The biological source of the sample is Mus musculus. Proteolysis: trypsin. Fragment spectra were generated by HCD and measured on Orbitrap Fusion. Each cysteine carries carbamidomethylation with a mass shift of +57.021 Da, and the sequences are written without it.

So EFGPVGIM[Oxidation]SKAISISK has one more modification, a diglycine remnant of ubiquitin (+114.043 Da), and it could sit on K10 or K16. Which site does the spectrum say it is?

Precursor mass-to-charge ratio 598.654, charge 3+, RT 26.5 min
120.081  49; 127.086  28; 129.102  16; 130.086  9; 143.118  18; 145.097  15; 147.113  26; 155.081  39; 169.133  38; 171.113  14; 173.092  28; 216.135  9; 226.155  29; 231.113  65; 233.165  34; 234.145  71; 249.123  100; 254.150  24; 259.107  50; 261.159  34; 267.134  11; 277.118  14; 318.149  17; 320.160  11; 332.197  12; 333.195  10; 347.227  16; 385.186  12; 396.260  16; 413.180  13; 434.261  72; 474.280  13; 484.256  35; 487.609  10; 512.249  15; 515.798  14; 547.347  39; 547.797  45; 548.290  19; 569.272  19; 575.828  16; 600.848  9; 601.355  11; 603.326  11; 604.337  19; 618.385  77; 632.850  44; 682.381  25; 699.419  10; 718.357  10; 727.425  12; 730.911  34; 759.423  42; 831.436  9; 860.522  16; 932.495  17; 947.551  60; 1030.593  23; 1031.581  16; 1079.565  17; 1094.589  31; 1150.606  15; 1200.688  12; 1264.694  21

Take y2 at 234.145, y4 at 434.261 and y6 at 618.385: this evidence fits K10 and not K16. The position is K10, as in EFGPVGIM[Oxidation]SK[GG]AISISK.

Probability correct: 0.99
Assigned peaks:
| m/z | ion |
|---|---|
| 120.081 | Imm-F |
| 127.086 | internal GP-28 |
| 129.102 | y1-18 |
| 130.086 | y1-17 |
| 143.118 | internal GI-28 |
| 147.113 | y1 |
| 155.081 | internal GP |
| 171.113 | internal GI |
| 216.135 | y2-18 |
| 234.145 | y2 |
| 249.123 | a2 |
| 254.150 | internal GPV |
| 259.107 | b2-18 |
| 277.118 | b2 |
| 318.149 | internal GIM[Oxidation] |
| 347.227 | y3 |
| 413.180 | b4-18 |
| 434.261 | y4 |
| 474.280 | y8(2+) |
| 487.609 | y13(3+) |
| 512.249 | b5-18 |
| 515.798 | y9-64(2+) |
| 547.347 | y5 |
| 547.797 | y9(2+) |
| 569.272 | b6-18 |
| 600.848 | y11-64(2+) |
| 601.355 | y6-17 |
| 604.337 | y10(2+) |
| 618.385 | y6 |
| 632.850 | y11(2+) |
| 682.381 | y12(2+) |
| 727.425 | y14-64(2+) |
| 730.911 | y13(2+) |
| 759.423 | y14(2+) |
| 860.522 | y7 |
| 947.551 | y8 |
| 1030.593 | y9-64 |
| 1094.589 | y9 |
| 1200.688 | y11-64 |
| 1264.694 | y11 |